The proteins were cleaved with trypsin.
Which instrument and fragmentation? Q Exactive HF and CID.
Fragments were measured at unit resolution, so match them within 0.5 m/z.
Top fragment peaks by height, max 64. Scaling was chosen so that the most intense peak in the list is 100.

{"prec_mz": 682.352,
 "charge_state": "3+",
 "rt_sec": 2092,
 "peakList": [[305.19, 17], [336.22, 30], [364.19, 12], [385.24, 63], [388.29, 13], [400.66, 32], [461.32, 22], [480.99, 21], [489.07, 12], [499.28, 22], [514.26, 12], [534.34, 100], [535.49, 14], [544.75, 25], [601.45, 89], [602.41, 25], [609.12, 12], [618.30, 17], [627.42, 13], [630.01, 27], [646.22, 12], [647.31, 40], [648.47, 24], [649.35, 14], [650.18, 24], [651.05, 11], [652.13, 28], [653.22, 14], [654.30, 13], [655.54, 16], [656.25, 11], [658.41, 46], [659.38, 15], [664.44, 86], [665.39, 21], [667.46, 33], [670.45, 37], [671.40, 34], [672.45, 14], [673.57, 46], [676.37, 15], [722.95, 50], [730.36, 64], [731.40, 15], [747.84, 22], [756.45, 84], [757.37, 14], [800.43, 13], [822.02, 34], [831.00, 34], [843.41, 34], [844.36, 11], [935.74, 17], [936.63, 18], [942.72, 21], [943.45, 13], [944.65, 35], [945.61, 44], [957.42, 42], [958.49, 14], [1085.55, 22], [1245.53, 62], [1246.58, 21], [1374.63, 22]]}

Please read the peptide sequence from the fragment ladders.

Precursor m/z 682.352, charge 3+, neutral mass 2044.034 Da.

Beginning at water plus a proton (19.018), read the y ions from the C-terminus:
y(n) 385.24: +366.22 = unidentified residues
y(n) 514.26: +129.02 = E
y(n) 601.45: +87.19 = S
y(n) 730.36: +128.91 = E
y(n) 843.41: +113.05 = L/I
y(n) 957.42: +114.01 = N
y(n) 1085.55: +128.13 = Q
y(n) 1245.53: +159.98 = C(+57.02)
y(n) 1374.63: +129.10 = E
Subtract the last y ion from the whole peptide (MH+): 670.41 = unidentified residues

b ladder as read from the N-terminus, with a proton (1.007) as the base:
b2 534.34: +533.33 = tentatively K(+304.21) + T, order unknown
b4 800.43: +266.09 = tentatively E + H, order unknown

Across the two ladders, b 534.34 to the complement of y 1374.63: 137.08 = H

Partial sequence: <533.33>HEC(cam)QNLESE<366.22>. L stands for leucine or isoleucine, which have the same mass.

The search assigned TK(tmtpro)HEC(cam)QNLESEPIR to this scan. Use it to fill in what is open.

Gap 533.33 -> TK(tmtpro) (533.350)
Gap 366.22 -> PIR (366.238)
Calculated mass 2044.033 Da; observed 2044.034 Da.

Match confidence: 0.99
Assignments:
- 534.34: b2
- 601.45: y5
- 756.45: y12^2
- 730.36: y6
- 385.24: y3
- 1245.53: y10
- 722.95: b9^2
- 658.41: b8^2
- 957.42: y8
- 843.41: y7
- 822.02: b11-H2O^2
- 831.00: b11^2
- 400.66: b4^2
- 336.22: b3^2
- 602.41: y5 isotope
- 544.75: b6^2
- 1085.55: y9
- 1374.63: y11
- 1246.58: y10 isotope
- 480.99: b5^2
- 676.37: precursor-H2O^3
- 731.40: y6 isotope
- 958.49: y8 isotope
- 535.49: b2 isotope
- 800.43: b4
- 943.45: b5-NH3
- 514.26: y4
- 844.36: y7 isotope